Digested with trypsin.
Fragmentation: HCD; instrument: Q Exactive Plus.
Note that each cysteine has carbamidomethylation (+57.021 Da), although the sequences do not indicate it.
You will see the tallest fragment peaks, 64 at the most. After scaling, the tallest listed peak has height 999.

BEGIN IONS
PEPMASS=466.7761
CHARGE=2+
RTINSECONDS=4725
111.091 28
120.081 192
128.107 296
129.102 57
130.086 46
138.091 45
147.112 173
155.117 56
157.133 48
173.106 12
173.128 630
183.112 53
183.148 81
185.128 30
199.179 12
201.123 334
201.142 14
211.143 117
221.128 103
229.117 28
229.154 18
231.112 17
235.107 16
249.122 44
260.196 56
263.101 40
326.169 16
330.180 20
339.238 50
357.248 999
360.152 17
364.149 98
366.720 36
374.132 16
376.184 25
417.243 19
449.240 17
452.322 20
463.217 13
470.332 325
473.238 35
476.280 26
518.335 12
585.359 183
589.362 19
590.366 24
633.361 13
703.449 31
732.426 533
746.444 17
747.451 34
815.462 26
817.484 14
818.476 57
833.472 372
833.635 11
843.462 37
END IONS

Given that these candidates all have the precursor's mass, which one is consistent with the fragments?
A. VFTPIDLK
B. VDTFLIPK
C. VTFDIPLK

Option C. Ion matches (b and y): 5 for A, 6 for B and 11 for C.

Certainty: 0.99
Peak identities:
ion	m/z
y1	147.112
y2	260.196
y3	357.248
y4	470.332
y5	585.359
y6	732.426
y6++	366.720
y7	833.472
y7++	417.243
b2	201.123
b4	463.217
y1-H2O	129.102
y1-NH3	130.086
y3-H2O	339.238
y4-H2O	452.322
y7-H2O	815.462
b2-H2O	183.112
b3-H2O	330.180
a2	173.128
internal-IP-CO	183.148
internal-IP	211.143
internal-TF-CO	221.128
internal-DI	229.117
internal-TF-H2O	231.112
internal-FD-CO	235.107
internal-TF	249.122
internal-FD	263.101
internal-DIP	326.169
internal-TFD	364.149
internal-FDI	376.184
internal-FDIP	473.238
F immonium	120.081